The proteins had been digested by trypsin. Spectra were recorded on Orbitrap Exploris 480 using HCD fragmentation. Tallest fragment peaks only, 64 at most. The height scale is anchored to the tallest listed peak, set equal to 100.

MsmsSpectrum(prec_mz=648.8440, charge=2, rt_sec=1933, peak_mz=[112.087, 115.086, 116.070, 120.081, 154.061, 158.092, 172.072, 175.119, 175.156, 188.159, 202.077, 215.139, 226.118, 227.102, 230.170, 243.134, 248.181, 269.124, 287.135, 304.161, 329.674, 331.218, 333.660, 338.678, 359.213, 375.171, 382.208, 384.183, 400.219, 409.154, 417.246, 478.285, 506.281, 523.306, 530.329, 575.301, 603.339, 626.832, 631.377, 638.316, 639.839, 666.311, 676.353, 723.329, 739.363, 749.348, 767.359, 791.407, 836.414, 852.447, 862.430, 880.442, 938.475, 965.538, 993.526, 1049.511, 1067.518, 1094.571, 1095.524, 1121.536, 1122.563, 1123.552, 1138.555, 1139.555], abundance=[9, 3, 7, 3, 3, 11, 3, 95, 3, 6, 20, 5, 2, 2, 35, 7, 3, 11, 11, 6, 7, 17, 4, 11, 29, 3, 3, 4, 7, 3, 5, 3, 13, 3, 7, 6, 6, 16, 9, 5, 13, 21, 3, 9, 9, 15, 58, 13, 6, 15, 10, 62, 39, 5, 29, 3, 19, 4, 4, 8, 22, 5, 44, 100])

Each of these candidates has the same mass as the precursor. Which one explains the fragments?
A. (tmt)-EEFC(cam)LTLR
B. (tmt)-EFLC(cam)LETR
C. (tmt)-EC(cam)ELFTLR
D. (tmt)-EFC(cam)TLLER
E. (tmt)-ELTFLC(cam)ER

(D)
Matched b and y ions per candidate: 4 for A, 6 for B, 4 for C, 14 for D and 6 for E.

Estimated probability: 99%
Identified fragments: 112.087 [imm R-NH3], 120.081 [imm F], 158.092 [y1-NH3], 175.119 [y1], 215.139 [int(TL)], 230.170 [tag ion], 243.134 [int(LE)], 287.135 [y2-NH3], 304.161 [y2], 331.218 [a1], 359.213 [b1], 375.171 [int(C(cam)TL)], 400.219 [y3-NH3], 409.154 [int(FC(cam)T)], 417.246 [y3], 478.285 [a2], 506.281 [b2], 530.329 [y4], 631.377 [y5], 638.316 [a3], 639.839 [precursor-H2O++], 666.311 [b3], 739.363 [a4], 749.348 [b4-H2O], 767.359 [b4], 791.407 [y6], 852.447 [a5], 862.430 [b5-H2O], 880.442 [b5], 938.475 [y7], 965.538 [a6], 993.526 [b6], 1094.571 [a7], 1122.563 [b7]